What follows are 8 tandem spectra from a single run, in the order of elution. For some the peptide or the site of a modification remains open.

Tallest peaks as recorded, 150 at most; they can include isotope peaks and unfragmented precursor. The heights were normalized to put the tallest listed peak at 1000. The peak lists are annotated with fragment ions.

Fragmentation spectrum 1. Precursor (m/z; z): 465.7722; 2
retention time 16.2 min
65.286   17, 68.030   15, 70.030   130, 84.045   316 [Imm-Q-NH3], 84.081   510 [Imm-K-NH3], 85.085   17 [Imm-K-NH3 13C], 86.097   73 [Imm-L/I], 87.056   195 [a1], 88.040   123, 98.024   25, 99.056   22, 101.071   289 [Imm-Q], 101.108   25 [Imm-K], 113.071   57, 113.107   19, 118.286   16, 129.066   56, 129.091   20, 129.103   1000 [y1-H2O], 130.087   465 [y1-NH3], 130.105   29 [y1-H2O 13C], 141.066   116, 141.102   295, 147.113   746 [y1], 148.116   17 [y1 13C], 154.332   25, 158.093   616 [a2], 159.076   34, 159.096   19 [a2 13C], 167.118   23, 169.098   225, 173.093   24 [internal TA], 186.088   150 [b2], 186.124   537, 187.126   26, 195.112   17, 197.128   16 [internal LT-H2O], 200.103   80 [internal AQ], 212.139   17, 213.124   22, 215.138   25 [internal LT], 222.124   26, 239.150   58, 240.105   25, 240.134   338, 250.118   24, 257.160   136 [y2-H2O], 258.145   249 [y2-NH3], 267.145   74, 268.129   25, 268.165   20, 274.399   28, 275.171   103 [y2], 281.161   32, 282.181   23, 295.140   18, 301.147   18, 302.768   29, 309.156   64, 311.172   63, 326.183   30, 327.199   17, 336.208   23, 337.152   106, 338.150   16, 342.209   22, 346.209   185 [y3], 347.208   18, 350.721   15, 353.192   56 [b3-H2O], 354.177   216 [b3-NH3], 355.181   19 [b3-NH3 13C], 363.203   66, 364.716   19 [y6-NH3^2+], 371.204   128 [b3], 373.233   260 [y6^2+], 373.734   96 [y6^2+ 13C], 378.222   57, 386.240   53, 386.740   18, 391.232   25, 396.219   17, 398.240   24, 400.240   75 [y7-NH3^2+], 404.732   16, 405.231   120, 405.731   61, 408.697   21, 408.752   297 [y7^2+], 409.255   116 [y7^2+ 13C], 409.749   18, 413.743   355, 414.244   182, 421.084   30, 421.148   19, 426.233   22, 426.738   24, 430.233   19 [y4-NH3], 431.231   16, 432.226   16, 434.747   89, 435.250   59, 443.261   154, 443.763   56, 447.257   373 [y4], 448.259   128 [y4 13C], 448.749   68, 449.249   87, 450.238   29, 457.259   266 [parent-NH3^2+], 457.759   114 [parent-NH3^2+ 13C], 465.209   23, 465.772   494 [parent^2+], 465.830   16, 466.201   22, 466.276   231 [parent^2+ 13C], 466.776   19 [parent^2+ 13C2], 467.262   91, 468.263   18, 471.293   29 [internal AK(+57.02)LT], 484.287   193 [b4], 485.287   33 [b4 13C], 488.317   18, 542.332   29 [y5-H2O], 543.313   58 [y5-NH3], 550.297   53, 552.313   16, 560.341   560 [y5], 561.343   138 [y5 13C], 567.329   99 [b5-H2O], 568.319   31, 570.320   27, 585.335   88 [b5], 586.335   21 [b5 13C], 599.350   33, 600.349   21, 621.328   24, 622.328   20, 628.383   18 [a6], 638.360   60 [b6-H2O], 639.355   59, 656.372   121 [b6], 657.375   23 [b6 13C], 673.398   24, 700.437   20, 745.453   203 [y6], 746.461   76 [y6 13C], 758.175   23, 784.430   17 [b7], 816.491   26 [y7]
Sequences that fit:
1. NAK(+57.02)LTAQK, 90%
Modifications: carbamidomethylation on K3
Monoisotopic mass: 929.5294 Da
Residues whose order the peaks leave open: none

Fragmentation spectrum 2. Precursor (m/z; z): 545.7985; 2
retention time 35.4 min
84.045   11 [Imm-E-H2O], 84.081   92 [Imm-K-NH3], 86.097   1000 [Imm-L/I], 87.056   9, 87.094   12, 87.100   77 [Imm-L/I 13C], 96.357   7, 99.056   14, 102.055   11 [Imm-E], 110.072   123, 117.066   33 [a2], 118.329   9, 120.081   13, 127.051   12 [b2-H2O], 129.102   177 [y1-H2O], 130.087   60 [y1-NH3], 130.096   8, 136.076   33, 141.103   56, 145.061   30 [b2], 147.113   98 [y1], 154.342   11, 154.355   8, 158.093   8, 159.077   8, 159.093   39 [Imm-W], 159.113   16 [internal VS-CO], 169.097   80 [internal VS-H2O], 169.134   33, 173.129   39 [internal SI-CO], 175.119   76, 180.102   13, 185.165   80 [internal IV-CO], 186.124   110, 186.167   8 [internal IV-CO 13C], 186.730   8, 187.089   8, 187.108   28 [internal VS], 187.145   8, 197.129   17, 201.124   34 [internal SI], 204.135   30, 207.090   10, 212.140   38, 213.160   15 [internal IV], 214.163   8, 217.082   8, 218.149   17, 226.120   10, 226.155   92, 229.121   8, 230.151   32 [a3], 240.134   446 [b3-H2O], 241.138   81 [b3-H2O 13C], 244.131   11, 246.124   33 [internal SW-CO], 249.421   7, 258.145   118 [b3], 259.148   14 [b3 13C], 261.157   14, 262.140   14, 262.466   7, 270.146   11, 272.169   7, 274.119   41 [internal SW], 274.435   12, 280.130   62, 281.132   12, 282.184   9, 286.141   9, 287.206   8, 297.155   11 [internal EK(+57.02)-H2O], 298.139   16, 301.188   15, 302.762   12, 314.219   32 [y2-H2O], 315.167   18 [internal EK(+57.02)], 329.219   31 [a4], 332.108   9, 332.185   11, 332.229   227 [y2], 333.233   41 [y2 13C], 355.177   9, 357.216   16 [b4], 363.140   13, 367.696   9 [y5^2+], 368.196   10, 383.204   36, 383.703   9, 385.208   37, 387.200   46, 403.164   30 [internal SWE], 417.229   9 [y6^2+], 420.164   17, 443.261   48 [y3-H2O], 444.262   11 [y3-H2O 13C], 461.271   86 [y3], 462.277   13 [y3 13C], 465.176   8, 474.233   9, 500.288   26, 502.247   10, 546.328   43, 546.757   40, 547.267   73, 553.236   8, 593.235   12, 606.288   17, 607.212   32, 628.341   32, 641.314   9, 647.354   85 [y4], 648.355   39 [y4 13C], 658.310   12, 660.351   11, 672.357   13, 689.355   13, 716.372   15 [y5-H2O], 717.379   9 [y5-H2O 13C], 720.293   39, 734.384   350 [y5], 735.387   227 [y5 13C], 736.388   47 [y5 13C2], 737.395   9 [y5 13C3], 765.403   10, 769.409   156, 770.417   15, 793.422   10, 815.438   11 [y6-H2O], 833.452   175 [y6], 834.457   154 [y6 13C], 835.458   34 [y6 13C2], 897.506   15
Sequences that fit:
1. GSIVSWEK(+57.02)K, 75%

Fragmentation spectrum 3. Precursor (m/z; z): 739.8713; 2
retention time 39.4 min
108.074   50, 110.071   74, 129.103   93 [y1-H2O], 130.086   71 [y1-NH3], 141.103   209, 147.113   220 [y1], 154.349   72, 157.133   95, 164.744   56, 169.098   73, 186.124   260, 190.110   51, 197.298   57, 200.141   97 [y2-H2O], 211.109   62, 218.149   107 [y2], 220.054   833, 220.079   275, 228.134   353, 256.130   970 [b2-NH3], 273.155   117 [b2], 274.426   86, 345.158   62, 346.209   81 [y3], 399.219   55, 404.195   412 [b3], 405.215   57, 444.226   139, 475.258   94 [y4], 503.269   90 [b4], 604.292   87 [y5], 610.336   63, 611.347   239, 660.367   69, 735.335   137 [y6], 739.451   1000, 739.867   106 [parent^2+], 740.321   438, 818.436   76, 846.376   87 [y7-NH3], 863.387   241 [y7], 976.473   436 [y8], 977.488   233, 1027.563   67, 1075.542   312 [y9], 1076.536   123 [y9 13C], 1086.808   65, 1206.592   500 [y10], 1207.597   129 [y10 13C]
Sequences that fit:
1. SK(+57.02)MVLQMEEQAK, 60%
2. (+57.02)-SKMVLQMEEQAK, 15%

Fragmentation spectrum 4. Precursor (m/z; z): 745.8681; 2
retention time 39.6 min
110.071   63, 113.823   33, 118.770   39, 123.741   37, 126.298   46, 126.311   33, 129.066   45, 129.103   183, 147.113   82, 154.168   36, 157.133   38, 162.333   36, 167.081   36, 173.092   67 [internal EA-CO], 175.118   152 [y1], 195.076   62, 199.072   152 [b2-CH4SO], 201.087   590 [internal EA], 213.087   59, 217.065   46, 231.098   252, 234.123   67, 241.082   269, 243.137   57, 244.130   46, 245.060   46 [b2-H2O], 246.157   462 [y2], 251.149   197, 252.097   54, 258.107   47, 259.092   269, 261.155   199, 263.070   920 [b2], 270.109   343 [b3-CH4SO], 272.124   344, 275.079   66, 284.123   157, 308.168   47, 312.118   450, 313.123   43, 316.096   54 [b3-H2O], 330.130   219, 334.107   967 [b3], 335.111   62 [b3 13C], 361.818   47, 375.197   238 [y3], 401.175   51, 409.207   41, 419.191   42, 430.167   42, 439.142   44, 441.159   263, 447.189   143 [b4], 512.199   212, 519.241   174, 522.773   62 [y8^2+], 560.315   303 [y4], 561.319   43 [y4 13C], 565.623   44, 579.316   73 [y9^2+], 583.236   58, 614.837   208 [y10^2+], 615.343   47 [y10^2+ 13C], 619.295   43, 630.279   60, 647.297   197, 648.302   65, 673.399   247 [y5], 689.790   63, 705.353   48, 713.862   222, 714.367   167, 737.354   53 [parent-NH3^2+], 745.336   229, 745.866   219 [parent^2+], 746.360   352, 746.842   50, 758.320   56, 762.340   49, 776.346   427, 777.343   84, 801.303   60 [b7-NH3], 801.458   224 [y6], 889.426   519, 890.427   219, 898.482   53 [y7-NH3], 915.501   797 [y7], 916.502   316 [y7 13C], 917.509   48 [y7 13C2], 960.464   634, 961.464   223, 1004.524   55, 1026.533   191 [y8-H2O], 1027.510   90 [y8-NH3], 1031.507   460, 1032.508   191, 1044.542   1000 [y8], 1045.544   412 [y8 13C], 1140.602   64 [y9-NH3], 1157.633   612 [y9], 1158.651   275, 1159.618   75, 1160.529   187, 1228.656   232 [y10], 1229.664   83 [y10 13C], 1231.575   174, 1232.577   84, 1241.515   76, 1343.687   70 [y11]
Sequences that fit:
1. M(+15.99)DALENQLK(+57.02)EAR, 75%

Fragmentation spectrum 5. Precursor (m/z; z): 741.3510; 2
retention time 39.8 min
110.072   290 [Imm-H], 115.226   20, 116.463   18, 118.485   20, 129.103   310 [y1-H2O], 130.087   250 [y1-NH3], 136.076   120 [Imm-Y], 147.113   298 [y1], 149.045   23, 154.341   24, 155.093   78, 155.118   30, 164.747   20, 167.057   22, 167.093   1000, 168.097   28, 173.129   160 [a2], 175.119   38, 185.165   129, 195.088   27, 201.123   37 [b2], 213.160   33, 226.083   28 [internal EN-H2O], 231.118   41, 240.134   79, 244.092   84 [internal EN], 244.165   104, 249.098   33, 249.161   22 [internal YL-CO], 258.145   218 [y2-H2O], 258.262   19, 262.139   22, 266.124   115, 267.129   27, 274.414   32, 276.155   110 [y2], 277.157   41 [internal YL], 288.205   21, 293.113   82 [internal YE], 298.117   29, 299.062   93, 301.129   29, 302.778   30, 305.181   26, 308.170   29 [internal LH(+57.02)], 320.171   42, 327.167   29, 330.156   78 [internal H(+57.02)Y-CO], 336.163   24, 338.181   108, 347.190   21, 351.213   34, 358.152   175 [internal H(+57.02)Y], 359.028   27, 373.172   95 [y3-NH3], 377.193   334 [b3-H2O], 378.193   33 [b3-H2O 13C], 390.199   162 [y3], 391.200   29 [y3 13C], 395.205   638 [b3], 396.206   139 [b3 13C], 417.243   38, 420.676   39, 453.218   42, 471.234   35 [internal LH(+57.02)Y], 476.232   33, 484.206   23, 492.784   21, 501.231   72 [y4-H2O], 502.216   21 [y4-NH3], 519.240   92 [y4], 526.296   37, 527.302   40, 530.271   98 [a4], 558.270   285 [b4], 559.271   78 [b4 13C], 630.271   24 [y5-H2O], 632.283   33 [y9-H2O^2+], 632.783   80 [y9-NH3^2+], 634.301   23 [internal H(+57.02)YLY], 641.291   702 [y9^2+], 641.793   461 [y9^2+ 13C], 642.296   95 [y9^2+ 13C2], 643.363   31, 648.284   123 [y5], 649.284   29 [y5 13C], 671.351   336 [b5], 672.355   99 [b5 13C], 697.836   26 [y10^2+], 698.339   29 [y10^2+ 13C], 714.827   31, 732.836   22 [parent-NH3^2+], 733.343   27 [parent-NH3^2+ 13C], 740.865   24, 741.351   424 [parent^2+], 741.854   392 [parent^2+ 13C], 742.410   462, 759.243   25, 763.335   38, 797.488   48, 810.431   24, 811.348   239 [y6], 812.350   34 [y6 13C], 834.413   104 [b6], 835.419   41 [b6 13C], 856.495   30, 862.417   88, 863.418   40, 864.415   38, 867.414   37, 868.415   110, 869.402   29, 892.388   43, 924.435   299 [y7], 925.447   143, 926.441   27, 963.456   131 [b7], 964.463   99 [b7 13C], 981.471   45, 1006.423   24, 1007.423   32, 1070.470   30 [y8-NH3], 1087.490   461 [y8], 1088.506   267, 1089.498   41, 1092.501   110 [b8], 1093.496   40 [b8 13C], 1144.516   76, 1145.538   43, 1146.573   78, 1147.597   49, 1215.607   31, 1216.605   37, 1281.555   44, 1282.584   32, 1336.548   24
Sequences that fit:
1. SLH(+57.02)YLYEENEK, 75%

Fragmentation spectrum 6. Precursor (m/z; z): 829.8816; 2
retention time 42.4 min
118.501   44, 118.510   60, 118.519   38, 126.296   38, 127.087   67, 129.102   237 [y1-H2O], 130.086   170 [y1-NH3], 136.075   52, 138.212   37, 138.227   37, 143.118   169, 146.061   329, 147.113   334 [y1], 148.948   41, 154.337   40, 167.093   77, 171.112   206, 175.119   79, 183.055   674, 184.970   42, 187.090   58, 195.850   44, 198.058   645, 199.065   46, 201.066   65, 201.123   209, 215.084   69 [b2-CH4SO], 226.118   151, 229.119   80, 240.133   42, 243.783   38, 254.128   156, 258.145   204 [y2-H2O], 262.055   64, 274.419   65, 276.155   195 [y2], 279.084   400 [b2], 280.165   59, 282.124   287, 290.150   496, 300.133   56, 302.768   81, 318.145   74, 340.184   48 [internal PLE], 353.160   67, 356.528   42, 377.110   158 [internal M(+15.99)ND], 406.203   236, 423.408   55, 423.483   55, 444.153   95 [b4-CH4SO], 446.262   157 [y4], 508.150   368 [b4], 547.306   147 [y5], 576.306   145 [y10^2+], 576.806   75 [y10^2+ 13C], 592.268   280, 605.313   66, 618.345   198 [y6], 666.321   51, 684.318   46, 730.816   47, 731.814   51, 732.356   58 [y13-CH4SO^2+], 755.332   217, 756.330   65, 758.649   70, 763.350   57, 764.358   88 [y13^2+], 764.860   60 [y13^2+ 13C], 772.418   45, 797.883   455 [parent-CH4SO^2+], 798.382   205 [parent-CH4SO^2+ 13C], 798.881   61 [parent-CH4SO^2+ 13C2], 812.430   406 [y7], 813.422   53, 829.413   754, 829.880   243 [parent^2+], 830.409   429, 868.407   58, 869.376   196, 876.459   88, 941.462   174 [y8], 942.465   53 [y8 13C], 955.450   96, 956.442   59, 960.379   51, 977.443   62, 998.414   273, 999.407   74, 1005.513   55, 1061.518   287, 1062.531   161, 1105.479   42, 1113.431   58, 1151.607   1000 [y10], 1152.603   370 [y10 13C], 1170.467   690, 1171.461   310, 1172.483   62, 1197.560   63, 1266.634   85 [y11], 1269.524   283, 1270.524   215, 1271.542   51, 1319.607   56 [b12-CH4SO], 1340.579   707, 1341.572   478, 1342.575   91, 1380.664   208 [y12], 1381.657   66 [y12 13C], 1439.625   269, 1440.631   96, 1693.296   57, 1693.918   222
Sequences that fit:
1. MM(+15.99)NDPLEH(+57.02)ATGIEK, 75%

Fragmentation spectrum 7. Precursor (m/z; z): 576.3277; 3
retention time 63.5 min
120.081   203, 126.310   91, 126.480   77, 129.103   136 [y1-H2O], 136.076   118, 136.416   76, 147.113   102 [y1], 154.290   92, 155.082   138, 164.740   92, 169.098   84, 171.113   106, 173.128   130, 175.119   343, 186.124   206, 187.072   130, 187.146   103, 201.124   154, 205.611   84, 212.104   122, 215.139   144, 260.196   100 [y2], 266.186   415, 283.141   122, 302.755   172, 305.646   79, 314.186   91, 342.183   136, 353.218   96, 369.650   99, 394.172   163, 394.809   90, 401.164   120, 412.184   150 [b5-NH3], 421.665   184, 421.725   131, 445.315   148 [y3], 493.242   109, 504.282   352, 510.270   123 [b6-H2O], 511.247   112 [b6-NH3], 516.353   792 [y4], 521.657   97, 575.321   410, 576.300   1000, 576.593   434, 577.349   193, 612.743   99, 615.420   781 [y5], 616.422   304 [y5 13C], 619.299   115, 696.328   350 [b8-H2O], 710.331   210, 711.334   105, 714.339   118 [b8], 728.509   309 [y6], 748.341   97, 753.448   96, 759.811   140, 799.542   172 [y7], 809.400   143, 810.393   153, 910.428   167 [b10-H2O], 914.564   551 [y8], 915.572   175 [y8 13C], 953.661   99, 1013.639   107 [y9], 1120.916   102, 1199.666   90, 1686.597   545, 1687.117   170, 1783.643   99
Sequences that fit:
1. QAGATVADVDALVAK(+57.02)LK, 90%
Modifications: carbamidomethylation on K15
Monoisotopic mass: 1725.9625 Da
Source protein: Electron transfer flavoprotein subunit beta (Etfb, Q8MR58)
Protein positions: 233-249
Organism: Drosophila melanogaster
Residues whose order the peaks leave open: Q1-D8

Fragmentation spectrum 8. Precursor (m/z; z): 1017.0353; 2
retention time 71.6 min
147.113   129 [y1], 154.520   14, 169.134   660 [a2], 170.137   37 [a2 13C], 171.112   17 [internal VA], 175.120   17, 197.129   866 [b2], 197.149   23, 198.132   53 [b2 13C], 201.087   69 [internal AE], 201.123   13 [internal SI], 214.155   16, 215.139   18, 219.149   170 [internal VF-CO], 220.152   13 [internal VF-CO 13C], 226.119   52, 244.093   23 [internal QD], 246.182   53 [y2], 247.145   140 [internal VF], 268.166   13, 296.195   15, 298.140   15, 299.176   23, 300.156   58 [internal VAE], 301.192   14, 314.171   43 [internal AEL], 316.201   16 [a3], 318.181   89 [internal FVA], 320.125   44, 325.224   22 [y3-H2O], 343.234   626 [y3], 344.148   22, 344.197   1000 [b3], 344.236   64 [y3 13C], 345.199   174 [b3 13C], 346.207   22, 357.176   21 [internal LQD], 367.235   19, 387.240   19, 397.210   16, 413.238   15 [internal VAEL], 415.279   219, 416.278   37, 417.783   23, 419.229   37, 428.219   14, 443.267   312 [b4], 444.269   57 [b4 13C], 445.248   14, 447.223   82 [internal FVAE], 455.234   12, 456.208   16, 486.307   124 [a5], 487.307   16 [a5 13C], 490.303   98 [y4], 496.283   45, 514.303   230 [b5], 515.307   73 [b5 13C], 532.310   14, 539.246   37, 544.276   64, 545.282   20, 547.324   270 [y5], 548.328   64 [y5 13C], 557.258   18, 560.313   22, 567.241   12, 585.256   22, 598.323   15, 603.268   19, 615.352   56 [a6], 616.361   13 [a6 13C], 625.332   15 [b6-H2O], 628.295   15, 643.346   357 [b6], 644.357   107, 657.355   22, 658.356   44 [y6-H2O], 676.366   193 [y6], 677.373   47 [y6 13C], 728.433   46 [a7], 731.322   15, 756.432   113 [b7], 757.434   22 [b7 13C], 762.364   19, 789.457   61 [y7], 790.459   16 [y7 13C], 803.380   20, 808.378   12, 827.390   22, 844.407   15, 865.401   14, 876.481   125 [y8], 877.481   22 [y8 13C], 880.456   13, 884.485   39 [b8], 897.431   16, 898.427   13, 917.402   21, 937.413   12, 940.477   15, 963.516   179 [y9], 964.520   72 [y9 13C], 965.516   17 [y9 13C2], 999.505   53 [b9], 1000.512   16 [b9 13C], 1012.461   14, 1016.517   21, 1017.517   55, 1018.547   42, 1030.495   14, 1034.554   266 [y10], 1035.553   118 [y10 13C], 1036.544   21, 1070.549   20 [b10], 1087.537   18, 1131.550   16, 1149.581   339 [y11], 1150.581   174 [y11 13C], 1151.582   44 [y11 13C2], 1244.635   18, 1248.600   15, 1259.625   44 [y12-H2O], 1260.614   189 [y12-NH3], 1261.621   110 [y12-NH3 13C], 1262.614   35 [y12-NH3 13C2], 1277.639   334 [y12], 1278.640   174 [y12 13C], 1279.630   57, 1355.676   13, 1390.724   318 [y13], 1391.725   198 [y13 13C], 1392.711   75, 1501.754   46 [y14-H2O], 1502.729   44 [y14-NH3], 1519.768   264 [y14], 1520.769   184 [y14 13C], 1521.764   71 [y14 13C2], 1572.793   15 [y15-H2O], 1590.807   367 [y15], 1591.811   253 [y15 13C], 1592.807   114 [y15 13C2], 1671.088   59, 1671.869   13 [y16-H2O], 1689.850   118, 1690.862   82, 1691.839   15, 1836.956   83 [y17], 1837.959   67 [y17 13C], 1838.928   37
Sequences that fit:
1. PVFVAELQDASSIEGFPVK, 99%
Modifications: none
Monoisotopic mass: 2032.0517 Da
Source protein: Protein Obscurin (Obsc, A8DYP0)
Protein positions: 2415-2433
Organism: Drosophila melanogaster
Residues whose order the peaks leave open: P1-V2

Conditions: Species: Drosophila melanogaster. The sample: material: flight muscle. Protease for the digest: trypsin. Precursors were fragmented using HCD; instrument: Q Exactive HF.